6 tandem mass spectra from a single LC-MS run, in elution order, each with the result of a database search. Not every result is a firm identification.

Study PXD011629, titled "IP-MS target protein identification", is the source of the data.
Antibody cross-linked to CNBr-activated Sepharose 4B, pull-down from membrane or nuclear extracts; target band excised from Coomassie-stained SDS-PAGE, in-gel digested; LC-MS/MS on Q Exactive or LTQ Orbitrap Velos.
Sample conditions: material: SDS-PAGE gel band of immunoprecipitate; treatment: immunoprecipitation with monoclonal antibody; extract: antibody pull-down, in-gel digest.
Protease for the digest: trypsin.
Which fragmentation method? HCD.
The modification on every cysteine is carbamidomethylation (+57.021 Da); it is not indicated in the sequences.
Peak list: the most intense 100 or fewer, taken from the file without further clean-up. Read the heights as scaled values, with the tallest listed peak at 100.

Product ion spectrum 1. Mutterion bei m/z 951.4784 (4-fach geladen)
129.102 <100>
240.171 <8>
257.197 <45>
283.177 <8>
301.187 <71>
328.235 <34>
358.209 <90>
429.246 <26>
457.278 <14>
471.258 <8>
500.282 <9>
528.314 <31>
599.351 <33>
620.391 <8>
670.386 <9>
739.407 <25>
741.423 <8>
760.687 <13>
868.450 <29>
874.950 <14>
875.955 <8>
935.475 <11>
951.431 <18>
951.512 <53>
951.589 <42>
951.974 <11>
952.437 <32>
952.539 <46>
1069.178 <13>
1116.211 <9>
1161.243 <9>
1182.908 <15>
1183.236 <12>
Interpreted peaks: 301.187 y3; 358.209 y4; 429.246 y5; 500.282 y6; 739.407 y9; 868.450 y10; 874.950 y18(2+); 257.197 b2; 129.102 b2(2+); 328.235 b3; 457.278 b4; 528.314 b5; 599.351 b6; 670.386 b7; 741.423 b8; 283.177 y3-H2O; 240.171 b2-NH3
First choice: KKAEAAAAAM[Oxidation]ATPARPGEAEDAAERPLQDEPAAAAGPGK as its M+1 isotope
Confidence: 0.75
Lower-ranked matches: KKAEAAAAAMATPARP[Oxidation]GEAEDAAERPLQDEPAAAAGPGK as its M+1 isotope - 0.10

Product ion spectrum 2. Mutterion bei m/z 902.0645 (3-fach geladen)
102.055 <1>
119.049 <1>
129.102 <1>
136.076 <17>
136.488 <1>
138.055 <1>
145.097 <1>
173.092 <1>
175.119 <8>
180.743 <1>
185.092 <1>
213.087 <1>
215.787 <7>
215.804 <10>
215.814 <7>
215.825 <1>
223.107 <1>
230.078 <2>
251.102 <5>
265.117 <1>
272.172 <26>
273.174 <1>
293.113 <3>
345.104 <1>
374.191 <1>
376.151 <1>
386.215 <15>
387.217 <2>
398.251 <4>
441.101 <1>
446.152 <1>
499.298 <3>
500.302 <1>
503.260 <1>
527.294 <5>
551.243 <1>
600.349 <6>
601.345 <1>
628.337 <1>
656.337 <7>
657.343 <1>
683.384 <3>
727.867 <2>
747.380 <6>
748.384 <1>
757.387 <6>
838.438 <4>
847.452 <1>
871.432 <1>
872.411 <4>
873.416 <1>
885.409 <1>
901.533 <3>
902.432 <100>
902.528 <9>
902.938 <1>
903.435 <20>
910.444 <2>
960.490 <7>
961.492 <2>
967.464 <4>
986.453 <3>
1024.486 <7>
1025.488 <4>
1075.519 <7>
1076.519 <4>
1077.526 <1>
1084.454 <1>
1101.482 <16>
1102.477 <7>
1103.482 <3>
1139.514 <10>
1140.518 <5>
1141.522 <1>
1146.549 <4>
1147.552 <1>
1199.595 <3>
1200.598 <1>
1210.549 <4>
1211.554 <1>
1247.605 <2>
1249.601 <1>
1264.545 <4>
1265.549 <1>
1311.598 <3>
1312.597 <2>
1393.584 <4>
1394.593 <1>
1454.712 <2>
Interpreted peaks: 175.119 y1; 272.172 y2; 386.215 y3; 499.298 y4; 600.349 y5; 747.380 y6; 374.191 y6(2+); 910.444 y7; 967.464 y8; 1024.486 y9; 1139.514 y10; 1210.549 y11; 1311.598 y12; 398.251 b3; 527.294 b4; 656.337 b5; 757.387 b6; 872.411 b7; 986.453 b8; 1101.482 b9; 551.243 b9(2+); 1264.545 b10; 1393.584 b11; 683.384 y6-CH4SO; 960.490 y9-CH4SO; 1075.519 y10-CH4SO; 1146.549 y11-CH4SO; 1247.605 y12-CH4SO; 1084.454 b9-NH3; 628.337 a5; 145.097 internal-TA-CO; 173.092 internal-TA; 230.078 internal-N[Deamidated]N; 265.117 internal-YE-CO; 293.113 internal-YE; 345.104 internal-N[Deamidated]ND; 446.152 internal-TN[Deamidated]ND; 102.055 E immonium; 136.076 Y immonium; 273.174 y2 13C; 387.217 y3 13C; 500.302 y4 13C; 657.343 b5 13C; 748.384 y6 13C; 873.416 b7 13C; 961.492 y9-CH4SO 13C; 1025.488 y9 13C; 1076.519 y10-CH4SO 13C; 1077.526 y10-CH4SO 13C2; 1102.477 b9 13C; 1103.482 b9 13C2; 1140.518 y10 13C; 1141.522 y10 13C2; 1147.552 y11-CH4SO 13C; 1211.554 y11 13C; 1265.549 b10 13C; 1312.597 y12 13C; 1394.593 b11 13C
First choice: RQLEETN[Deamidated]NDYETADGGYM[Oxidation]TLNPR
Confidence: 0.70
Lower-ranked matches: RQLEETNN[Deamidated]DYETADGGYM[Oxidation]TLNPR - 0.25

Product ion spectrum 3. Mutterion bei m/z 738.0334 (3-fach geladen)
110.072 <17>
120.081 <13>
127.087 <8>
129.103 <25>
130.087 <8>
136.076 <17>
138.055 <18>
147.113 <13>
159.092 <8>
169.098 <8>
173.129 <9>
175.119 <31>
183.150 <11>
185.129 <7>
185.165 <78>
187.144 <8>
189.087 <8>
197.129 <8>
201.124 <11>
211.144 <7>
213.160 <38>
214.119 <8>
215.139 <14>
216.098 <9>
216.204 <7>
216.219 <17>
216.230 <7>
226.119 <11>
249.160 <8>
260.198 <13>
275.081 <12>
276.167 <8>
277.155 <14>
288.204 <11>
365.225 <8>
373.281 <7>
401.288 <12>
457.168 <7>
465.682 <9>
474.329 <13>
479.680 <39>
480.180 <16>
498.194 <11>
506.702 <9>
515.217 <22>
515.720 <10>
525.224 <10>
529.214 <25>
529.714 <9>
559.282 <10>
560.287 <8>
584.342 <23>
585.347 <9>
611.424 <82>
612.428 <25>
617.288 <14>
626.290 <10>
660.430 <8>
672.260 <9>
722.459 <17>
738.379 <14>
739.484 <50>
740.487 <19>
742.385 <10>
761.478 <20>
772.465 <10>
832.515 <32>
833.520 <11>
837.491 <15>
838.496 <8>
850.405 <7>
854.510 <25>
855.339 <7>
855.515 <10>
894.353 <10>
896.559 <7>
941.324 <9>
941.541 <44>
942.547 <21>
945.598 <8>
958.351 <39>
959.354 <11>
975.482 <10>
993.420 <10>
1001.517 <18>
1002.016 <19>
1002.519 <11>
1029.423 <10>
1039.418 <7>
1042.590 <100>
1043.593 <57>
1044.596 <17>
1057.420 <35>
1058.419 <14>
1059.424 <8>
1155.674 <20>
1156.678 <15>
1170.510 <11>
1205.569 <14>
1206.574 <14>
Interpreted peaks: 175.119 y1; 288.204 y2; 401.288 y3; 611.424 y5; 854.510 y7; 941.541 y8; 1042.590 y9; 1155.674 y10; 275.081 b2; 525.224 b4; 672.260 b5; 958.351 b8; 479.680 b8(2+); 1057.420 b9; 529.214 b9(2+); 1170.510 b10; 722.459 y6-NH3; 837.491 y7-NH3; 894.353 b8-CH4SO; 941.324 b8-NH3; 993.420 b9-CH4SO; 1039.418 b9-H2O; 1029.423 a9; 183.150 internal-PI-CO; 185.165 internal-VI-CO; 187.144 internal-IT-CO; 189.087 internal-TS; 197.129 internal-IT-H2O; 211.144 internal-PI; 213.160 internal-VI; 214.119 internal-NV; 215.139 internal-IT; 226.119 internal-QP; 110.072 H immonium; 480.180 b8(2+) 13C; 529.714 b9(2+) 13C; 612.428 y5 13C; 838.496 y7-NH3 13C; 855.515 y7 13C; 942.547 y8 13C; 959.354 b8 13C; 1043.593 y9 13C; 1044.596 y9 13C2; 1058.419 b9 13C; 1059.424 b9 13C2; 1156.678 y10 13C
First choice: CNLHM[Oxidation]N[Deamidated]GNVITSDQPILLR
Confidence: 0.95

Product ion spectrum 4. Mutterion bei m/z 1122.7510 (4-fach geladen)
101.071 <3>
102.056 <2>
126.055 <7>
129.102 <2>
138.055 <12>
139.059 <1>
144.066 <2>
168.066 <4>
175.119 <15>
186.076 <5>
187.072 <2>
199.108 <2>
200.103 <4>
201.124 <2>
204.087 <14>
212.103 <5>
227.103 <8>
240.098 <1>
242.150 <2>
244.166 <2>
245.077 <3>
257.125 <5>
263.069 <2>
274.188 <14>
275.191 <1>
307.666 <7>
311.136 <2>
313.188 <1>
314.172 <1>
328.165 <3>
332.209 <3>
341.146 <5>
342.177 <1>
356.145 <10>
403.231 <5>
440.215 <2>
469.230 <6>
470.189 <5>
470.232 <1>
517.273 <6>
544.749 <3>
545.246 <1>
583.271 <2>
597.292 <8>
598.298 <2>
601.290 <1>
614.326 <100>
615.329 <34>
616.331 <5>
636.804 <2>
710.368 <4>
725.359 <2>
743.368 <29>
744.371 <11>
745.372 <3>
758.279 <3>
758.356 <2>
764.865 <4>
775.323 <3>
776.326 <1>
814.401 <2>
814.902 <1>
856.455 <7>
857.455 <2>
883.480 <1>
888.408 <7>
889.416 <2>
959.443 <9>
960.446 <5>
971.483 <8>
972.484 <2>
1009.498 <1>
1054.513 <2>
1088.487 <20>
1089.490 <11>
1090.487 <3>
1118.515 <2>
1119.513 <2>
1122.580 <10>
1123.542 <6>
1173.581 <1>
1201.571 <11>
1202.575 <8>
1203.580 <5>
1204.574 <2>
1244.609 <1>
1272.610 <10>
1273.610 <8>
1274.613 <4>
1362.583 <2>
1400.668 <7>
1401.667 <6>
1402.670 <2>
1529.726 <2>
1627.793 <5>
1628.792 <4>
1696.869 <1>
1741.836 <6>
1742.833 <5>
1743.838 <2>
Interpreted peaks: 175.119 y1; 274.188 y2; 403.231 y3; 517.273 y4; 614.326 y5; 307.666 y5(2+); 743.368 y6; 856.455 y7; 971.483 y8; 1118.515 y9; 1362.583 y11; 775.323 b7; 888.408 b8; 959.443 b9; 1088.487 b10; 544.749 b10(2+); 1201.571 b11; 601.290 b11(2+); 1272.610 b12; 636.804 b12(2+); 1400.668 b13; 764.865 b14(2+); 1627.793 b15; 814.401 b15(2+); 1741.836 b16; 725.359 y6-H2O; 1054.513 y9-CH4SO; 1173.581 a11; 1244.609 a12; 187.072 internal-DA; 199.108 internal-PE-CO; 200.103 internal-AQ; 212.103 internal-NP; 227.103 internal-PE; 242.150 internal-IQ; 245.077 internal-ED; 257.125 internal-QQ; 263.069 internal-M[Oxidation]D; 313.188 internal-LAQ; 314.172 internal-ELA; 328.165 internal-AQQ; 341.146 internal-NPE; 342.177 internal-QVN; 356.145 internal-PEE; 440.215 internal-VNPE; 469.230 internal-PEEI; 470.189 internal-NPEE; 597.292 internal-PEEIQ; 710.368 internal-PEEIQL; 101.071 Q immonium; 102.056 E immonium; 275.191 y2 13C; 470.232 internal-PEEI 13C; 545.246 b10(2+) 13C; 598.298 internal-PEEIQ 13C; 615.329 y5 13C; 616.331 y5 13C2; 744.371 y6 13C; 745.372 y6 13C2; 776.326 b7 13C; 814.902 b15(2+) 13C; 857.455 y7 13C; 889.416 b8 13C; 960.446 b9 13C; 972.484 y8 13C; 1089.490 b10 13C; 1090.487 b10 13C2; 1119.513 y9 13C; 1202.575 b11 13C; 1203.580 b11 13C2; 1204.574 b11 13C3; 1273.610 b12 13C; 1274.613 b12 13C2; 1401.667 b13 13C; 1402.670 b13 13C2; 1628.792 b15 13C; 1742.833 b16 13C; 1743.838 b16 13C2
First choice: SDASREELAELAQQVNPEEIQLGEDEDEDEM[Oxidation]DLEPNEVR as its M+1 isotope
Confidence: 0.98

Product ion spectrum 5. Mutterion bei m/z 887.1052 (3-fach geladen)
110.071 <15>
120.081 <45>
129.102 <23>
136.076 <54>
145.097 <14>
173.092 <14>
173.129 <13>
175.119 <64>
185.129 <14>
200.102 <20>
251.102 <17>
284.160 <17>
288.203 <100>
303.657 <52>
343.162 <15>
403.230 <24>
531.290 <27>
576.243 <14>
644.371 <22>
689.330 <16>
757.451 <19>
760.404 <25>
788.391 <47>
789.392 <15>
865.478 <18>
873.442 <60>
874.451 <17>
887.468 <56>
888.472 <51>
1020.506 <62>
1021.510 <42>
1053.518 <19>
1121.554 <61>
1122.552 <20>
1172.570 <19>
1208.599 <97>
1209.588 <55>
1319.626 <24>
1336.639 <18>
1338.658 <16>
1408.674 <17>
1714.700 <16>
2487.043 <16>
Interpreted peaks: 175.119 y1; 288.203 y2; 403.230 y3; 531.290 y4; 644.371 y5; 873.442 y7; 1020.506 y8; 1121.554 y9; 1208.599 y10; 1336.639 y11; 576.243 b6; 689.330 b7; 788.391 b8; 1319.626 y11-NH3; 760.404 a8; 145.097 internal-TA-CO; 173.092 internal-TA; 185.129 internal-AL; 200.102 internal-AQ; 251.102 internal-YS; 343.162 internal-NDL; 120.081 F immonium; 136.076 Y immonium; 789.392 b8 13C; 874.451 y7 13C; 1021.510 y8 13C; 1122.552 y9 13C
First choice: N[Deamidated]GQGFALVYSITAQSTFNDLQDLR
Confidence: 0.85

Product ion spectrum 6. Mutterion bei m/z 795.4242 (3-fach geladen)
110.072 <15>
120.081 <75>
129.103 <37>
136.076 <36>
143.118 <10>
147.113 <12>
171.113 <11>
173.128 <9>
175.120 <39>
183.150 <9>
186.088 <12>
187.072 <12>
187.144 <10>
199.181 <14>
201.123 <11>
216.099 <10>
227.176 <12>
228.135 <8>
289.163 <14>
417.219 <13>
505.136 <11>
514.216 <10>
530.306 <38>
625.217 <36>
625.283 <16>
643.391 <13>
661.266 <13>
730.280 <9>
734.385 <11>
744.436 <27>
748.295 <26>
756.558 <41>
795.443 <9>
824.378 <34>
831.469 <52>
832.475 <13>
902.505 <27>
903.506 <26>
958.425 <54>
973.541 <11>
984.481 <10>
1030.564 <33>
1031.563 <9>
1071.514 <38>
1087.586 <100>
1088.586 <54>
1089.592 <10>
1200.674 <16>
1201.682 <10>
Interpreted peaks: 175.120 y1; 289.163 y2; 417.219 y3; 530.306 y4; 643.391 y5; 744.436 y6; 831.469 y7; 902.505 y8; 973.541 y9; 1030.564 y10; 1087.586 y11; 1200.674 y12; 187.072 b2; 661.266 b6; 748.295 b7; 958.425 b9; 1071.514 b10; 730.280 b7-H2O; 143.118 internal-LG-CO; 171.113 internal-LG; 186.088 internal-GGA; 199.181 internal-IL-CO; 216.099 internal-QS; 227.176 internal-IL; 228.135 internal-LGG; 832.475 y7 13C; 903.506 y8 13C; 1031.563 y10 13C; 1088.586 y11 13C; 1089.592 y11 13C2; 1201.682 y12 13C
First choice: N[Deamidated]AQM[Oxidation]AQSPILLLGGAASTLLQNR
Confidence: 0.90